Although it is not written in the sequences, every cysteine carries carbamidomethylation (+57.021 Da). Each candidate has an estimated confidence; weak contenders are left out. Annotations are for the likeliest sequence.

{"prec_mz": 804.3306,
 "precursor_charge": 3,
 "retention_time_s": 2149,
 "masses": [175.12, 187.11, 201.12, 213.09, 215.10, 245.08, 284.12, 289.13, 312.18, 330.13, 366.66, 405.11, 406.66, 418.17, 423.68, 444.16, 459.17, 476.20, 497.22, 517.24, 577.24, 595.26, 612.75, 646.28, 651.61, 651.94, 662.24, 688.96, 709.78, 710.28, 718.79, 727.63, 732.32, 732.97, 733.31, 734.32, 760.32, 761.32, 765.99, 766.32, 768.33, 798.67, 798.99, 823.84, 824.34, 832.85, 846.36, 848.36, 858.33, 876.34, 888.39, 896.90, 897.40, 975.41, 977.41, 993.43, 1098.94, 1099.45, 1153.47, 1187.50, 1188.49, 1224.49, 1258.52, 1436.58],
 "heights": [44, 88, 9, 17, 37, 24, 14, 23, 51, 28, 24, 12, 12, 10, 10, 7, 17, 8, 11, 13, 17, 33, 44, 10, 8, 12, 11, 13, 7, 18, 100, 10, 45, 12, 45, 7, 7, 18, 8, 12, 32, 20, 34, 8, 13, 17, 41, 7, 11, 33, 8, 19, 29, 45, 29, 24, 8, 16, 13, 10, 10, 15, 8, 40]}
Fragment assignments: 175.12 = y(1) | 187.11 = a(2) | 213.09 = PD internal | 215.10 = b(2) | 245.08 = DE internal | 284.12 = PDA internal | 289.13 = CK internal | 312.18 = y(2) | 330.13 = b(3) | 366.66 = y(6)++ | 405.11 = DEC internal | 418.17 = ECK internal | 423.68 = y(7)++ | 444.16 = PDAC internal | 459.17 = b(4) | 497.22 = y(8)++ | 517.24 = CKEV internal | 577.24 = y(9)++ | 595.26 = y(5) | 612.75 = y(10)++ | 709.78 = b(12)++ | 710.28 = y(12)-NH3++ | 718.79 = y(12)++ | 732.32 = y(6) | 732.97 = y(18)+++ | 765.99 = y(19)+++ | 766.32 = y(19)+++ isotope | 768.33 = y(13)++ | 823.84 = y(14)-H2O++ | 824.34 = y(14)-NH3++ | 832.85 = y(14)++ | 846.36 = y(7) | 858.33 = b(7)-H2O | 876.34 = b(7) | 888.39 = y(15)-NH3++ | 896.90 = y(15)++ | 897.40 = y(15)++ isotope | 975.41 = b(8) | 993.43 = y(8) | 1098.94 = y(18)++ | 1099.45 = y(18)++ isotope | 1187.50 = b(10) | 1224.49 = y(10) | 1258.52 = b(11) | 1436.58 = y(12)
Proposed sequence: DVDECKEVPDACFNHN(-nh3)GEHR
Match confidence: medium
Close rivals: none close
Neutral mass: 2409.970 Da

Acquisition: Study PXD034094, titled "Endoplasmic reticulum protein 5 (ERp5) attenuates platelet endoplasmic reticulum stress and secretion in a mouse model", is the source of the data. The sample was taken from Mus musculus. Proteins were digested with trypsin. Precursors were fragmented using HCD; instrument: Q Exactive HF.